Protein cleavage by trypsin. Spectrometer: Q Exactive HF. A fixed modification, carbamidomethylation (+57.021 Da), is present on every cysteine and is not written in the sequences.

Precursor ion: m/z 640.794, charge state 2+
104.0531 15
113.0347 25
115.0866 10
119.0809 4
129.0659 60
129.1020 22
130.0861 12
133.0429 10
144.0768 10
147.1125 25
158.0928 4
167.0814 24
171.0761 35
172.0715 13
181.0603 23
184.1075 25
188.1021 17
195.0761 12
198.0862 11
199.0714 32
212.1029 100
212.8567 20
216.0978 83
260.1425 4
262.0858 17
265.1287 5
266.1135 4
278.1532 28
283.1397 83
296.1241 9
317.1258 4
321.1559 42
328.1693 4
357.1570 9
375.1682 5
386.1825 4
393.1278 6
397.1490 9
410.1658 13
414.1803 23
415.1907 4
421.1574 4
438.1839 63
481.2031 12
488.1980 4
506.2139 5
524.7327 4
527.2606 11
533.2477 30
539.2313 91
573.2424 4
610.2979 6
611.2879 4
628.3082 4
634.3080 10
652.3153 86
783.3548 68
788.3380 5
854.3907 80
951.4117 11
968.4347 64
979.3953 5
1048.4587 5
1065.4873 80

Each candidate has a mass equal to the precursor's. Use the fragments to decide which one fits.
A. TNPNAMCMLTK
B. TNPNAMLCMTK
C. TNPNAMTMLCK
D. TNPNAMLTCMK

Answer: D

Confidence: firm
Ion assignments: 104.0531 [Imm-M] | 129.1020 [y1-18] | 130.0861 [y1-17] | 133.0429 [Imm-C(cam)] | 147.1125 [y1] | 184.1075 [int(NP-28)] | 188.1021 [a2] | 198.0862 [b2-18] | 199.0714 [b2-17] | 212.1029 [int(NP)] | 216.0978 [b2] | 260.1425 [y2-18] | 262.0858 [int(TC)] | 278.1532 [y2] | 283.1397 [int(PNA)] | 296.1241 [b3-17] | 317.1258 [int(NAM)] | 357.1570 [int(LTC-18)] | 375.1682 [int(LTC)] | 393.1278 [int(TCM)] | 410.1658 [b4-17] | 414.1803 [int(PNAM)] | 421.1574 [y3-17] | 438.1839 [y3] | 481.2031 [b5-17] | 524.7327 [y9-17^2+] | 527.2606 [int(PNAML)] | 533.2477 [y9^2+] | 539.2313 [y4] | 628.3082 [int(PNAMLT)] | 634.3080 [y5-18] | 652.3153 [y5] | 783.3548 [y6] | 854.3907 [y7] | 951.4117 [y8-17] | 968.4347 [y8] | 1048.4587 [y9-17] | 1065.4873 [y9]